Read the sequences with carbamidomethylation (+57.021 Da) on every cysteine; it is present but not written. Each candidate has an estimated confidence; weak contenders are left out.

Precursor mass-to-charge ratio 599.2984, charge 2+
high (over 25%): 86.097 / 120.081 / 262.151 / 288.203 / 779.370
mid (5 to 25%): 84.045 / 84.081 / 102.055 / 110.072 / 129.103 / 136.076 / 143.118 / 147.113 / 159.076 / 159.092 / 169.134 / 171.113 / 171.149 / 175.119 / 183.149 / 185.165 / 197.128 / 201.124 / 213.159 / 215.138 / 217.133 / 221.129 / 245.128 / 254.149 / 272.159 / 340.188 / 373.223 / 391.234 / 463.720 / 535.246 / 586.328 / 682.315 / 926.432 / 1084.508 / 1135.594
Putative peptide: IGTFPFSAN(deam)SR 0.99
Mods: deamidation on N9; Elemental formula: C54H80N14O17; Matched intensity: 65%; Cleavages seen: 8 of 10; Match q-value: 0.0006; Source protein: Dihydrolipoyl dehydrogenase (SMACR_08297, A0A8S8ZJB7); Protein positions: 414-424; Protein's organism: Sordaria macrospora; Measured neutral mass: 1196.582 Da
Marked peaks: 779.370 = y7; 262.151 = y2; 86.097 = immonium L/I; 120.081 = immonium F; 254.149 = b3-18; 272.159 = b3; 175.119 = y1; 171.113 = b2; 535.246 = y5; 682.315 = y6; 1084.508 = y10; 245.128 = y2-17; 926.432 = y8; 143.118 = a2; 463.720 = y8^2; 159.076 = internal GT

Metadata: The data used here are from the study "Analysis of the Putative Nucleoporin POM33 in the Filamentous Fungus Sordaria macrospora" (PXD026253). The sample originates from Sordaria macrospora. Sample conditions: material: mycelium; medium: biomalt maize medium (BMM), liquid; time: 3 days growth; extract: anti-TagRFP-T pulldown, in-gel tryptic digest. enzyme=trypsin. The instrument used was Q Exactive HF. Fragment peaks have been charge-reduced to 1+ wherever their charge could be determined.